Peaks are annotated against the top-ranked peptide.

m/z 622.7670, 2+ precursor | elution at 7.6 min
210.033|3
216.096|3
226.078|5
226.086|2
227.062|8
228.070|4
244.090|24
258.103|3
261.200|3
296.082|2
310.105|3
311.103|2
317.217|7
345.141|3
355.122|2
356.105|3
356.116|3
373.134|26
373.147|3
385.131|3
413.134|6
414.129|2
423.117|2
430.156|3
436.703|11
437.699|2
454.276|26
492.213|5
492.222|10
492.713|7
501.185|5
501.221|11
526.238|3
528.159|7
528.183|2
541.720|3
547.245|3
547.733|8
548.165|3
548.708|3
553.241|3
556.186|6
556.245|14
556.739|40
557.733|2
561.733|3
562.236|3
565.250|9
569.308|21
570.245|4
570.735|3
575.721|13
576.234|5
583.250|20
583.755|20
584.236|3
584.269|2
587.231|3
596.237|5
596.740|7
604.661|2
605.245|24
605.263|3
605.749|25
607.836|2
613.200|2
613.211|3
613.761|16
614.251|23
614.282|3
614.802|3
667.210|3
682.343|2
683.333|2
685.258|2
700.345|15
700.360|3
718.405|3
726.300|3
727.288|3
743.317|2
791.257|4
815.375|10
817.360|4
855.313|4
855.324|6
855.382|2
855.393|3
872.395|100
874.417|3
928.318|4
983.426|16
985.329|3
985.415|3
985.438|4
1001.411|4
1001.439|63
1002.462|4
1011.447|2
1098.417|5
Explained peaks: 216.096 = a2, 226.086 = b2-H2O, 227.062 = b2-NH3, 244.090 = b2, 317.217 = y3, 345.141 = a3, 355.122 = b3-H2O, 356.105 = b3-NH3, 373.134 = b3, 413.134 = b4-NH3, 430.156 = b4, 436.703 = y8^2, 454.276 = y4, 492.213 = y9-H2O^2, 492.713 = y9-NH3^2, 501.221 = y9^2, 528.159 = b5-NH3, 556.245 = y10-H2O^2, 556.739 = y10-NH3^2, 565.250 = y10^2, 569.308 = y5, 613.761 = precursor-H2O^2, 614.251 = precursor-NH3^2, 682.343 = y6-H2O, 700.345 = y6, 791.257 = b7, 815.375 = y7, 855.382 = y8-NH3, 872.395 = y8, 928.318 = b8, 983.426 = y9-H2O, 985.329 = b9, 1001.439 = y9, 1098.417 = b10
Candidate peptides:
#1 DQEGDMDHGLK | 0.99
Chemical formula: C49H77N15O21S
Monoisotopic mass: 1243.5139 Da
Mass error: +4.4 ppm
Protein's organism: Mus musculus
Measured neutral mass: 1243.519 Da
Residues the ladder does not order: none

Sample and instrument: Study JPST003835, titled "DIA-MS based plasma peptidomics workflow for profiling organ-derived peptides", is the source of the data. organism=Mus musculus. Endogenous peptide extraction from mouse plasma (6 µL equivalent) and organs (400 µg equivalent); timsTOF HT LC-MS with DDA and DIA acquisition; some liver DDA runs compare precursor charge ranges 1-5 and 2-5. Sample conditions: material: kidney; extract: endogenous peptide extract. Enzyme: none (no digestion step). The data come from timsTOF HT.